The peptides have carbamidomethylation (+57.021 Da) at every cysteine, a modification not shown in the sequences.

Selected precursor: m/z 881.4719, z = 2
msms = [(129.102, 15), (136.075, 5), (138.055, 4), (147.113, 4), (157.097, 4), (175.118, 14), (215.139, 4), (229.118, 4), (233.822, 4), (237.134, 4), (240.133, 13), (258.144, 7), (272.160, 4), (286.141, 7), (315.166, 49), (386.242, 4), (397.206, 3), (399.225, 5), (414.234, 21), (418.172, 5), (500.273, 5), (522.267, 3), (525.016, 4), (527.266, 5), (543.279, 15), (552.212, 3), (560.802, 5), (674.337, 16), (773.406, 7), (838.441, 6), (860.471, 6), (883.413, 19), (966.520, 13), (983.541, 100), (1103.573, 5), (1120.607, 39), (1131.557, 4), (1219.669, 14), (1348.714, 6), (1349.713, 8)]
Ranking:
1. (carb)-TLGVEVHPLVFHTNR 99%
Calculated monoisotopic mass: 1760.9322 Da
Precursor mass error: -1.7 ppm
Bond coverage: 10 of 14
Protein match: GTP-binding nuclear protein Ran (RAN, P62826)
Position in protein: 42-56
Species: Homo sapiens
Order not fixed by the main ion series: T1-L2, P8-L9, H12-N14
Explained peaks: 175.12 = y1; 527.27 = y4; 674.34 = y5; 773.41 = y6; 983.54 = y8; 1120.61 = y9; 560.80 = y9 2+; 1219.67 = y10; 1348.71 = y11; 258.14 = b2; 315.17 = b3; 414.23 = b4; 543.28 = b5; 966.52 = y8-NH3; 1103.57 = y9-NH3; 240.13 = b2-H2O; 386.24 = a4; 129.10 = int. GV-CO; 157.10 = int. GV; 229.12 = int. VE; 237.13 = int. VH; 286.14 = int. GVE; 399.23 = int. LGVE; 1349.71 = y11 isotope

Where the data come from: The sample analysed here came from Homo sapiens. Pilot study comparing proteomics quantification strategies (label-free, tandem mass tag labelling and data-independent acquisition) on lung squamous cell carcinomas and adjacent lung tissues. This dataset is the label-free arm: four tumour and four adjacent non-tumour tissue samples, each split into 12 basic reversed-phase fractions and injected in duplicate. Sample conditions: material: lung tissue; clinical group: lung squamous cell carcinoma tumor; method: label-free LC-MS/MS, Q Exactive, basic reversed-phase fractionation; fraction: bRPLC fraction 07. Peptide fragmentation: HCD.